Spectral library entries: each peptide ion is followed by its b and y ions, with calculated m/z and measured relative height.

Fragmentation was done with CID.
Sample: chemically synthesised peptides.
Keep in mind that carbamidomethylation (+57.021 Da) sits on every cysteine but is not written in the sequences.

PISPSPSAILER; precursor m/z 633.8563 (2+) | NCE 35
211.144 | 12 <b2>
298.176 | 32 <b3>
304.162 | 1 <y2>
344.703 | 1 <y6^2+>
393.229 | 4 <y7^2+>
395.229 | 1 <b4>
417.246 | 5 <y3>
436.745 | 7 <y8^2+>
482.261 | 4 <b5>
485.272 | 10 <y9^2+>
528.788 | 61 <y10^2+>
530.330 | 3 <y4>
579.314 | 1 <b6>
585.330 | 1 <y11^2+>
601.367 | 3 <y5>
666.346 | 1 <b7>
688.399 | 2 <y6>
737.383 | 1 <b8>
785.452 | 22 <y7>
850.467 | 2 <b9>
872.484 | 9 <y8>
963.551 | 1 <b10>
969.536 | 100 <y9>
1056.568 | 94 <y10>
1092.594 | 2 <b11>
1169.652 | 3 <y11>

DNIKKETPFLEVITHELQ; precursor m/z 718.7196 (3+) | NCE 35
230.077 | 2 <b2>
260.160 | 1 <y2>
300.179 | 1 <b5^2+>
314.158 | 1 <y5^2+>
343.161 | 1 <b3>
364.701 | 1 <b6^2+>
389.203 | 1 <y3>
415.224 | 1 <b7^2+>
420.235 | 1 <y7^2+>
463.751 | 1 <b8^2+>
471.256 | 1 <b4>
484.756 | 1 <y8^2+>
526.262 | 3 <y4>
537.285 | 1 <b9^2+>
541.298 | 1 <y9^2+>
593.827 | 3 <b10^2+>
599.351 | 1 <b5>
614.832 | 1 <y10^2+>
627.310 | 7 <y5>
658.348 | 3 <b11^2+>
663.359 | 2 <y11^2+>
707.882 | 3 <b12^2+>
728.394 | 1 <b6>
740.394 | 8 <y6>
764.424 | 4 <b13^2+>
778.404 | 1 <y13^2+>
814.948 | 3 <b14^2+>
829.441 | 2 <b7>
839.462 | 6 <y7>
842.451 | 1 <y14^2+>
883.478 | 7 <b15^2+>
906.499 | 2 <y15^2+>
926.494 | 1 <b8>
947.999 | 19 <b16^2+>
963.041 | 1 <y16^2+>
968.505 | 5 <y8>
1004.541 | 100 <b17^2+>
1073.563 | 2 <b9>
1081.589 | 2 <y9>
1186.647 | 1 <b10>
1228.657 | 1 <y10>
1315.689 | 1 <b11>
1325.710 | 1 <y11>
1414.758 | 1 <b12>
1426.758 | 1 <y12>
1527.842 | 1 <b13>
1555.800 | 1 <y13>
1628.889 | 1 <b14>

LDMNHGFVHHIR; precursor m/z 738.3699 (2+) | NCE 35
229.118 | 1 <b2>
288.203 | 6 <y2>
360.159 | 1 <b3>
408.179 | 2 <b7^2+>
425.262 | 20 <y3>
433.243 | 1 <y7^2+>
474.202 | 2 <b4>
501.773 | 23 <y8^2+>
526.243 | 1 <b9^2+>
558.794 | 9 <y9^2+>
562.321 | 38 <y4>
594.772 | 5 <b10^2+>
611.261 | 14 <b5>
624.314 | 100 <y10^2+>
651.314 | 4 <b11^2+>
661.389 | 23 <y5>
668.282 | 8 <b6>
681.828 | 11 <y11^2+>
808.458 | 15 <y6>
815.350 | 12 <b7>
865.479 | 59 <y7>
914.419 | 21 <b8>
1002.538 | 16 <y8>
1051.478 | 17 <b9>
1116.581 | 2 <y9>
1188.537 | 9 <b10>
1247.621 | 1 <y10>
1301.621 | 11 <b11>
1362.648 | 1 <y11>

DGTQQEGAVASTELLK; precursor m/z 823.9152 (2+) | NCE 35
260.197 | 2 <y2>
274.103 | 2 <b3>
373.281 | 5 <y3>
402.162 | 3 <b4>
466.277 | 1 <y9^2+>
502.324 | 8 <y4>
530.221 | 9 <b5>
559.309 | 1 <y11^2+>
603.371 | 12 <y5>
623.338 | 3 <y12^2+>
659.263 | 20 <b6>
687.367 | 11 <y13^2+>
690.403 | 48 <y6>
716.285 | 4 <b7>
737.891 | 7 <y14^2+>
761.440 | 100 <y7>
766.402 | 4 <y15^2+>
787.322 | 20 <b8>
860.509 | 51 <y8>
886.390 | 33 <b9>
931.546 | 13 <y9>
957.427 | 24 <b10>
988.567 | 73 <y10>
1044.459 | 6 <b11>
1117.610 | 42 <y11>
1145.507 | 1 <b12>
1245.668 | 28 <y12>
1274.550 | 4 <b13>
1373.727 | 2 <y13>
1387.634 | 10 <b14>
1500.718 | 13 <b15>

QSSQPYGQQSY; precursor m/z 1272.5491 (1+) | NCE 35
397.172 | 1 <y3>
431.188 | 1 <b4>
525.230 | 1 <y4>
528.241 | 1 <b5>
582.252 | 2 <y5>
691.305 | 3 <b6>
745.315 | 1 <y6>
748.326 | 2 <b7>
842.368 | 100 <y7>
876.385 | 7 <b8>
970.427 | 7 <y8>
1004.443 | 7 <b9>
1057.458 | 7 <y9>
1091.475 | 7 <b10>
1144.491 | 1 <y10>

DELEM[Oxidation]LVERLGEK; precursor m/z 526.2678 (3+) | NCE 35
167.092 | 1 <y3^2+>
245.077 | 23 <b2>
276.155 | 1 <y2>
301.685 | 2 <y5^2+>
333.177 | 2 <y3>
358.161 | 4 <b3>
366.206 | 3 <y6^2+>
415.740 | 4 <y7^2+>
446.261 | 3 <y4>
472.282 | 3 <y8^2+>
487.203 | 3 <b4>
545.800 | 13 <y9^2+>
566.271 | 1 <b9^2+>
602.362 | 4 <y5>
610.321 | 40 <y10^2+>
622.813 | 1 <b10^2+>
634.239 | 1 <b5>
651.324 | 1 <b11^2+>
666.863 | 100 <y11^2+>
731.385 | 2 <y12^2+>
731.405 | 2 <y6>
747.323 | 1 <b6>
830.473 | 1 <y7>
846.391 | 1 <b7>
943.557 | 1 <y8>
975.434 | 1 <b8>
1090.593 | 1 <y9>
1131.535 | 1 <b9>

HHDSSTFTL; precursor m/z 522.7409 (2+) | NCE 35
233.150 | 17 <y2>
239.096 | 1 <b4^2+>
275.125 | 2 <b2>
282.612 | 1 <b5^2+>
333.136 | 1 <b6^2+>
380.218 | 3 <y3>
390.152 | 2 <b3>
406.670 | 10 <b7^2+>
454.211 | 1 <y8^2+>
457.194 | 100 <b8^2+>
477.184 | 1 <b4>
481.266 | 1 <y4>
564.216 | 2 <b5>
568.298 | 1 <y5>
655.330 | 1 <y6>
665.264 | 6 <b6>
770.357 | 1 <y7>
812.332 | 31 <b7>
907.416 | 1 <y8>
913.380 | 4 <b8>

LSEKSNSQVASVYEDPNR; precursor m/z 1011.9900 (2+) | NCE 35
386.215 | 58 <y3>
458.261 | 3 <b4>
487.251 | 1 <b9^2+>
501.242 | 12 <y4>
545.293 | 5 <b5>
566.286 | 1 <b11^2+>
575.280 | 1 <y10^2+>
615.820 | 1 <b12^2+>
630.284 | 9 <y5>
639.310 | 2 <y11^2+>
659.336 | 2 <b6>
739.847 | 1 <y13^2+>
746.368 | 4 <b7>
783.363 | 3 <y14^2+>
793.348 | 65 <y6>
847.411 | 22 <y15^2+>
874.427 | 11 <b8>
892.416 | 12 <y7>
911.932 | 8 <y16^2+>
924.934 | 2 <b17^2+>
955.448 | 12 <y17^2+>
973.495 | 20 <b9>
979.448 | 55 <y8>
1044.532 | 16 <b10>
1050.485 | 51 <y9>
1131.564 | 4 <b11>
1149.553 | 23 <y10>
1230.632 | 25 <b12>
1277.612 | 16 <y11>
1364.644 | 14 <y12>
1393.696 | 9 <b13>
1478.687 | 20 <y13>
1522.738 | 15 <b14>
1565.719 | 45 <y14>
1637.765 | 100 <b15>
1848.861 | 3 <b17>

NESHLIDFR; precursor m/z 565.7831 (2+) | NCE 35
175.119 | 1 <y1>
244.093 | 3 <b2>
291.138 | 1 <b5^2+>
322.187 | 100 <y2>
331.125 | 1 <b3>
332.195 | 1 <y5^2+>
347.680 | 1 <b6^2+>
400.724 | 4 <y6^2+>
405.193 | 1 <b7^2+>
437.214 | 6 <y3>
444.240 | 14 <y7^2+>
468.184 | 5 <b4>
508.762 | 2 <y8^2+>
550.298 | 11 <y4>
581.268 | 10 <b5>
663.382 | 11 <y5>
694.352 | 7 <b6>
800.441 | 8 <y6>
809.379 | 93 <b7>
887.473 | 10 <y7>
956.447 | 1 <b8>
1016.516 | 1 <y8>